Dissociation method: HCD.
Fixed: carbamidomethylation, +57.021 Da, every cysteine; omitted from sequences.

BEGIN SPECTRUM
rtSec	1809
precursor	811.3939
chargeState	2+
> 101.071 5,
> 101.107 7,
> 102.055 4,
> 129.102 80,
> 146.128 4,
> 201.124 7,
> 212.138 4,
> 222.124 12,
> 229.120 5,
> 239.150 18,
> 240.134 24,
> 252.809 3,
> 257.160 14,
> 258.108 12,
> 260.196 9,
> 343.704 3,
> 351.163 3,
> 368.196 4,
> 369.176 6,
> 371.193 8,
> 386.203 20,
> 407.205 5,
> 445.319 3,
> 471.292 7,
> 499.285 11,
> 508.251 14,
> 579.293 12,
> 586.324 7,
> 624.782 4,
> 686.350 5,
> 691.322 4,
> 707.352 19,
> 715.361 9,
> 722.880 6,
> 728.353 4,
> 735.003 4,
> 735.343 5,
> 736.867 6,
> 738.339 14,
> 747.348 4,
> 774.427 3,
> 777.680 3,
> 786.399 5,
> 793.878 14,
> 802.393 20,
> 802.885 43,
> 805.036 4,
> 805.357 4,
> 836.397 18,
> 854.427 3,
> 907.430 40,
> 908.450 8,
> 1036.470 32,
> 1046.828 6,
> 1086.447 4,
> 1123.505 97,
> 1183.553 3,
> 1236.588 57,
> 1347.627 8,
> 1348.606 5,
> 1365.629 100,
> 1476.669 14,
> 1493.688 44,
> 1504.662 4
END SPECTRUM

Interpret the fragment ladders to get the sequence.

The 2+ precursor at m/z 811.3939 corresponds to a neutral mass of 1620.773 Da.

y series, read from the C-terminus, beginning at water plus a proton (19.018):
y ion 407.205: +388.187 = a gap of unknown composition
y ion 508.251: +101.046 = T
y ion 579.293: +71.042 = A
y ion 707.352: +128.059 = Q
y ion 836.397: +129.045 = E
y ion 907.430: +71.033 = A
y ion 1036.470: +129.040 = E
y ion 1123.505: +87.035 = S
y ion 1236.588: +113.083 = L/I
y ion 1365.629: +129.041 = E
y ion 1493.688: +128.059 = Q
Difference between MH+ and the last y ion: 128.09 = K

Starting from a proton (1.007), the b series reads from the N-terminus:
b2 257.160: +256.153 = a gap (could be K + Q, in either order)
b3 386.203: +129.043 = E
b4 499.285: +113.082 = L/I
b5 586.324: +87.039 = S
b6 715.361: +129.037 = E
b7 786.399: +71.038 = A

So far the sequence reads KQELSEAEQAT(388.187 Da), with masses in place of the unread parts. Leu and Ile weigh the same, so both are written L.

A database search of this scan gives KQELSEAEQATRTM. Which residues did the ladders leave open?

388.187 Da is RTM, whose residues add up to 388.189.
The peptide's calculated mass is 1620.778 Da.

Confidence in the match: very high
Assigned peaks: 101.071 is imm. Q | 101.107 is a1 | 102.055 is imm. E | 201.124 is LS internal | 239.150 is b2-H2O | 240.134 is b2-NH3 | 257.160 is b2 | 258.108 is QE internal | 368.196 is b3-H2O | 369.176 is b3-NH3 | 371.193 is QEL internal | 386.203 is b3 | 407.205 is y3 | 471.292 is a4 | 499.285 is b4 | 508.251 is y4 | 579.293 is y5 | 586.324 is b5 | 686.350 is b12++ | 707.352 is y6 | 715.361 is b6 | 728.353 is b13-NH3++ | 736.867 is b13++ | 738.339 is y13-H2O++ | 747.348 is y13++ | 786.399 is b7 | 802.393 is precursor-H2O++ | 802.885 is precursor-NH3++ | 836.397 is y7 | 907.430 is y8 | 1036.470 is y9 | 1123.505 is y10 | 1236.588 is y11 | 1347.627 is y12-H2O | 1348.606 is y12-NH3 | 1365.629 is y12 | 1476.669 is y13-NH3 | 1493.688 is y13